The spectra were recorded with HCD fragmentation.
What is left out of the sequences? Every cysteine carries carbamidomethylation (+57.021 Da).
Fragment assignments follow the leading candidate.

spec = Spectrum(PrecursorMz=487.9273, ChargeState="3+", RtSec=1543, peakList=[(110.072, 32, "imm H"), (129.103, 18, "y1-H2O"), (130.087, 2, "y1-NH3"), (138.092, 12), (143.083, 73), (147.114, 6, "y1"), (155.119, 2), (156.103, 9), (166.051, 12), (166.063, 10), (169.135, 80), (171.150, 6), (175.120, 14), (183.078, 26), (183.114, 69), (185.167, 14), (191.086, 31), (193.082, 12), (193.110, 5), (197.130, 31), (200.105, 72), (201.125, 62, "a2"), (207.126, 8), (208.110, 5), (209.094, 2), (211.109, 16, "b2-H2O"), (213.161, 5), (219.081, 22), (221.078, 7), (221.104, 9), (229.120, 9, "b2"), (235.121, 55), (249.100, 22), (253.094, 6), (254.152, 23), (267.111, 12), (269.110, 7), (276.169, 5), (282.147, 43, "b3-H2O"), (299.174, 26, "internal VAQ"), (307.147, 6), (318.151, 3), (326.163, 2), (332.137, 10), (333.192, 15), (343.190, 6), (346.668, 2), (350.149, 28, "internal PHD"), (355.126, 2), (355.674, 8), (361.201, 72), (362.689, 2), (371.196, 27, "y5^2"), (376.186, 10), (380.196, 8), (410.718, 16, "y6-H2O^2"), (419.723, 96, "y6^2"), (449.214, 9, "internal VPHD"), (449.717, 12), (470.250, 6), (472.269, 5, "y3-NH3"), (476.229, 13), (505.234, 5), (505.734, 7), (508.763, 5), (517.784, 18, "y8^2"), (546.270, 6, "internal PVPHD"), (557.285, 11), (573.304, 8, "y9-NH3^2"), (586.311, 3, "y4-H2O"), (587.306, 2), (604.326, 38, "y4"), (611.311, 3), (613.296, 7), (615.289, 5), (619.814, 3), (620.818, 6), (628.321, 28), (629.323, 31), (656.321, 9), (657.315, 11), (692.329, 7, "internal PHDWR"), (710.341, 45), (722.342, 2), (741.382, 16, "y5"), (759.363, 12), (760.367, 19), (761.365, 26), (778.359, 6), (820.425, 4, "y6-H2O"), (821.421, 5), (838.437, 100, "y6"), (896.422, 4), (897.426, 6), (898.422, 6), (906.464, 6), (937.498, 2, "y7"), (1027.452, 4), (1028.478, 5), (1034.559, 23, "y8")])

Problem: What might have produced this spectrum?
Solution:
1. EVAQPVPHDWRK (prob. 99%)

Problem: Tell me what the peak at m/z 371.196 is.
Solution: At m/z 371.196 the ion is y5^2, which denotes the last 5 residues (HDWRK), charge 2+.

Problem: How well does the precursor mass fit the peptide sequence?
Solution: The theoretical m/z is 487.9248, which gives an error of +5.2 ppm.